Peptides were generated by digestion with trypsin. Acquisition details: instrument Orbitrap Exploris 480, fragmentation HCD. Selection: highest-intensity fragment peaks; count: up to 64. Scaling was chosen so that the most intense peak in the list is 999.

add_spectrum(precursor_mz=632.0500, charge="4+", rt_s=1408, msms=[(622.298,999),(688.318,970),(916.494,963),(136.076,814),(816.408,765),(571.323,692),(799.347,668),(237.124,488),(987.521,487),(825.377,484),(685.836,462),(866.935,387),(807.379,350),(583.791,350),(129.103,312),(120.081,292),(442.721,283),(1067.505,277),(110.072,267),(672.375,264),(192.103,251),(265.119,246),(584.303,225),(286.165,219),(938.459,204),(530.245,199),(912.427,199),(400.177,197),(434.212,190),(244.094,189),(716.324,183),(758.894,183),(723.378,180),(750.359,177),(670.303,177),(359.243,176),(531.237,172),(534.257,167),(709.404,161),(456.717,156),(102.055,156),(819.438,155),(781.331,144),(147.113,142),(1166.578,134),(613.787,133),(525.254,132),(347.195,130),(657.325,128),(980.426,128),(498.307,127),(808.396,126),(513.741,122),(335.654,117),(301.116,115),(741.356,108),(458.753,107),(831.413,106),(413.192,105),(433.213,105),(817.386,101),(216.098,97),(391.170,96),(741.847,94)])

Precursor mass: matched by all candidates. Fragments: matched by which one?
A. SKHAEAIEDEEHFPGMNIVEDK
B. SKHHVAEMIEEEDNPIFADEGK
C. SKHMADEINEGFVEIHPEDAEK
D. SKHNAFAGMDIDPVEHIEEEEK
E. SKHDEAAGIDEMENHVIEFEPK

Option C.

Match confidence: secure
Ions assigned: immonium E = 102.055, immonium H = 110.072, immonium F = 120.081, y1-H2O = 129.103, y1 = 147.113, internal NEG = 301.116, b6^2 = 335.654, y3 = 347.195, b7-H2O^2 = 391.170, b7^2 = 400.177, y7^2 = 413.192, internal EGFV = 433.213, b8^2 = 456.717, b9^2 = 513.741, y9-H2O^2 = 525.254, y9^2 = 534.257, y10^2 = 583.791, y11^2 = 657.325, b6 = 670.303, y12^2 = 685.836, y6 = 688.318, y13-H2O^2 = 741.356, y13-NH3^2 = 741.847, y13^2 = 750.359, b7-H2O = 781.331, b7 = 799.347, y14^2 = 807.379, y7 = 825.377, b8 = 912.427, y8 = 938.459, y9 = 1067.505, y10 = 1166.578
Apparently also in the isolation window: YTDATNDKAPFTPDALR, 3+, precursor 632.65. Ions: b2 = 265.119, y3 = 359.243, y5 = 571.323, y6 = 672.375, y7 = 819.438, y8 = 916.494